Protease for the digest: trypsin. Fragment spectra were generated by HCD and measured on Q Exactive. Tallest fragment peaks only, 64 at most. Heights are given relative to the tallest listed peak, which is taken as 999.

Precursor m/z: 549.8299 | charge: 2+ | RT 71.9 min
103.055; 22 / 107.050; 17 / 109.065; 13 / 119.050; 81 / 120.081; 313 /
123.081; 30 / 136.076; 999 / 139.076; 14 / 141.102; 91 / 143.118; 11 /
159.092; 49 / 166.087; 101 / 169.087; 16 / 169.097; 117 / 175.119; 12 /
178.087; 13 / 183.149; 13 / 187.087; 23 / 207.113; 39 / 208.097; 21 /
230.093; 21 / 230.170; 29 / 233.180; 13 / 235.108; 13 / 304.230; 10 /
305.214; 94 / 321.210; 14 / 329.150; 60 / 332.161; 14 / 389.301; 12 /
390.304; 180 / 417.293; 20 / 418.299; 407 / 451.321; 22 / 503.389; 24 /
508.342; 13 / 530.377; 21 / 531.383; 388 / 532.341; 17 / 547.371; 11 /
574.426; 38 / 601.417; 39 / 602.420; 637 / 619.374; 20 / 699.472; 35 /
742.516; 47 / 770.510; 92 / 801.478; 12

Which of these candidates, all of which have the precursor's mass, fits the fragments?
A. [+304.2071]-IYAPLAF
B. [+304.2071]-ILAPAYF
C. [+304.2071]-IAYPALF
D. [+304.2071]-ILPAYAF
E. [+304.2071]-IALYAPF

Which one? B, [+304.2071]-ILAPAYF.

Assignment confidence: highly likely
Alternative assignments: [+304.2071]-LLAPAYF - less likely
Fragment ions for the first candidate: 166.087 y(1), 329.150 y(2), 418.299 b(1), 531.383 b(2), 602.420 b(3), 699.472 b(4), 770.510 b(5), 390.304 a(1), 503.389 a(2), 574.426 a(3), 742.516 a(5), 141.102 int(AP-CO), 169.097 int(AP), 207.113 int(AY-CO), 235.108 int(AY), 332.161 int(PAY), 120.081 immonium F, 136.076 immonium Y, 305.214 tag ion